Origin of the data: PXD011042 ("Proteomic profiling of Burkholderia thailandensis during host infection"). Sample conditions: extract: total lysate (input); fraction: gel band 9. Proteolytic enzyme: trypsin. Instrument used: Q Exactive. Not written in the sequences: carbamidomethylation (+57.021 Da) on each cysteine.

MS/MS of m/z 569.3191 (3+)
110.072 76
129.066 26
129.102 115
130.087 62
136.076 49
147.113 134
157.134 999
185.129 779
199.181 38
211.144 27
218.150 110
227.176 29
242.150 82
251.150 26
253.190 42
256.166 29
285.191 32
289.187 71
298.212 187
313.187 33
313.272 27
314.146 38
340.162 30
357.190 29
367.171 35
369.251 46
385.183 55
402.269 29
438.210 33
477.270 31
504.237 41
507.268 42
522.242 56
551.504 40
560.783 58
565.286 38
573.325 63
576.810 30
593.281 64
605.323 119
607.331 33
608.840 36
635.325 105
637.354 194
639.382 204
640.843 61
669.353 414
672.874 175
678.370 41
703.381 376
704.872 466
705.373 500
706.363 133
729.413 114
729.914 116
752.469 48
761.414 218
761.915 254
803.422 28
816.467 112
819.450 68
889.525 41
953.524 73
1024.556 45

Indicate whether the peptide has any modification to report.
Yep: oxidation on M15.

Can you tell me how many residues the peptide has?
It has 19 residues.

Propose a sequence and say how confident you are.
1) AIIAGAGGAAHLPGM[Oxidation]LAAK (98%)

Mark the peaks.
mz,ion
110.07,Imm-H
129.07,int AG
129.10,y_1-H2O
130.09,y_1-NH3
147.11,y_1
157.13,a_2
185.13,b_2
199.18,int II-CO
211.14,int LP
218.15,y_2
227.18,int II
242.15,int IAG
251.15,int HL
256.17,int LAA
289.19,y_3
298.21,b_3
313.19,int IAGA
369.25,b_4
402.27,y_4
477.27,y_9++
573.33,y_13-CH4SO++
576.81,y_12++
605.32,y_13++
608.84,y_14-CH4SO++
637.35,y_15-CH4SO++
639.38,y_7-CH4SO
640.84,y_14++
669.35,y_15++
672.87,y_16-CH4SO++
703.38,y_7
704.87,y_16++
705.37,y_16++ 13C
729.41,y_17-CH4SO++
729.91,y_17-CH4SO++ 13C
752.47,y_8-CH4SO
761.41,y_17++
761.92,y_17++ 13C
816.47,y_8
889.53,y_9-CH4SO
953.52,y_9
1024.56,y_10